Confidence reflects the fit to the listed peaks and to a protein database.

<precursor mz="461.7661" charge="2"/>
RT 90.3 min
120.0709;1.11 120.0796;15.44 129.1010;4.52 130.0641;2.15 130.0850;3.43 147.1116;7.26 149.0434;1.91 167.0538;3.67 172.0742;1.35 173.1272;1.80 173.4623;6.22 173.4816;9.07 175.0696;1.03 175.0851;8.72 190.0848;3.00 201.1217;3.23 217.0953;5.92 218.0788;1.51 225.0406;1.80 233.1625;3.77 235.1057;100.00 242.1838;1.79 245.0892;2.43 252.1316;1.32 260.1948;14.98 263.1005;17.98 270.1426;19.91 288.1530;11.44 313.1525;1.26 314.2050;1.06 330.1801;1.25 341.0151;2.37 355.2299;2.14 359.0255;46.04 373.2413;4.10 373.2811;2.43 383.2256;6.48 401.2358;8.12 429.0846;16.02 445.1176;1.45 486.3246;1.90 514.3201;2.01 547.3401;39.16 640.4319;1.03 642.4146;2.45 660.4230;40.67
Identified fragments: [(120.08, "Imm-F"), (129.10, "y1-H2O"), (130.09, "y1-NH3"), (147.11, "y1"), (173.13, "internal-IS-CO"), (175.07, "internal-SS"), (201.12, "internal-IS"), (235.11, "a2"), (242.18, "y2-H2O"), (245.09, "b2-H2O"), (260.19, "y2"), (263.10, "b2"), (270.14, "internal-ISS-H2O"), (288.15, "internal-ISS"), (314.21, "internal-SLL"), (373.28, "y3"), (401.24, "internal-ISSL"), (547.34, "y5"), (642.41, "y6-H2O"), (660.42, "y6")]
Suggested sequence: DFISSLLK
Match confidence: 99%
Chemical formula: C43H71N9O13; Precursor error: +0.6 ppm; Explained intensity: 69%; Cleavages seen: 5 of 7; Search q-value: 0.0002; Stretches of unproven order: D1-F2

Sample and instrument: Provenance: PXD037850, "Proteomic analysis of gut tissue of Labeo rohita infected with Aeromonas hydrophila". The sample derives from Labeo rohita. Conditions of this sample: material: intestine tissue; treatment: vehicle (PBS injection); time: 48 hours post infection. Proteolytic enzyme: trypsin. Tandem mass spectra were obtained on Orbitrap Fusion by means of HCD fragmentation.